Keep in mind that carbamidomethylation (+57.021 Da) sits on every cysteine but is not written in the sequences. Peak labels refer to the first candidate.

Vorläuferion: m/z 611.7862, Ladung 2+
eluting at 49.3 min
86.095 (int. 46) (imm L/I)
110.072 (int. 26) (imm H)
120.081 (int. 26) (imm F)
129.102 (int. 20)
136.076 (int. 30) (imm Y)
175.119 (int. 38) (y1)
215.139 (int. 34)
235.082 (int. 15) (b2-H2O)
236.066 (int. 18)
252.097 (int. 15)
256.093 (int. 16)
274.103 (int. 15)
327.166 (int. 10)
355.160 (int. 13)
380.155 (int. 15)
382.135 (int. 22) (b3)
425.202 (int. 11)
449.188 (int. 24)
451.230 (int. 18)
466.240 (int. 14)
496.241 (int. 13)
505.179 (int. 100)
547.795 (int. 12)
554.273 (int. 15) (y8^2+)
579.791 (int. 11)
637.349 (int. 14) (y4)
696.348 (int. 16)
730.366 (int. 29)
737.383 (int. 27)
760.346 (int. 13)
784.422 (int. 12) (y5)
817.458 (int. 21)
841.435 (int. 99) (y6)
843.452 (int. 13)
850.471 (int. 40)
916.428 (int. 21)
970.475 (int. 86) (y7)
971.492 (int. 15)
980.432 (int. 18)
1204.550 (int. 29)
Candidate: DHEGFYWIR
Assignment confidence: 0.99
Modified residues: none; Calculated monoisotopic mass: 1221.5567 Da; Error: +0.9 ppm; Matched intensity: 42%; Backbone bonds with an ion: 6 of 8; Observed mass: 1221.558 Da
Further peaks fit a co-eluting peptide: DGTVLLQAYDK/2 at m/z 611.82, with b3 at 274.103 | y3 at 425.202 | y4 at 496.241 | y6 at 737.383 | y7 at 850.471

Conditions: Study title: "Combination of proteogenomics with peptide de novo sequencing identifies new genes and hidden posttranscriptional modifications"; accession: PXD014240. Source species: Sordaria macrospora. Sample conditions: strain: R19027 (wild type); genotype: wild type; genome: PRJNA391581; material: mycelium; time: 7 days; medium: BMM liquid medium; method: trypsin digestion, pH 8. Protein digestion was performed with trypsin.